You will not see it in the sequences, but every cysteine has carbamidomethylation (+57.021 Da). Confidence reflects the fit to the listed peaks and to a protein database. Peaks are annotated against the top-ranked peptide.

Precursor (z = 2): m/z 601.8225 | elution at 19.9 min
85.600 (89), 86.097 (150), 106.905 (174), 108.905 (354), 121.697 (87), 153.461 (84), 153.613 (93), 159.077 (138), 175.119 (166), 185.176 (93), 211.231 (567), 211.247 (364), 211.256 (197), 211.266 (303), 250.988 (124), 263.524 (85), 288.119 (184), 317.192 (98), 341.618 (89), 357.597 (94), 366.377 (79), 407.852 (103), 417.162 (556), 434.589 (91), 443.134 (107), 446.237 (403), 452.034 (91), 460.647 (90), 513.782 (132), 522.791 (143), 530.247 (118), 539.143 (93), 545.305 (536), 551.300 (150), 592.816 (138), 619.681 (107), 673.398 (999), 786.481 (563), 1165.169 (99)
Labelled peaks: imm L/I = 86.10 | b2 = 159.08 | y1 = 175.12 | b3 = 288.12 | y3 = 317.19 | b4 = 417.16 | y4 = 446.24 | y9-H2O 2+ = 513.78 | y9 2+ = 522.79 | b5 = 530.25 | y5 = 545.31 | y10 2+ = 551.30 | precursor-H2O 2+ = 592.82 | y6 = 673.40 | y7 = 786.48
Sequences that fit:
1) TGEEIKVEAAR, probability 99%
Modifications: none
Theoretical neutral mass: 1201.6303 Da
Mass error: +0.2 ppm
Explained intensity: 55%
Precursor neutral mass: 1201.630 Da

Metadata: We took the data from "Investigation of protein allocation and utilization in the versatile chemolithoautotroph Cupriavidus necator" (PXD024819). The sample was obtained from Cupriavidus necator H16. The peptides result from digestion with trypsin. Tandem mass spectra were obtained on Q Exactive HF by means of HCD fragmentation.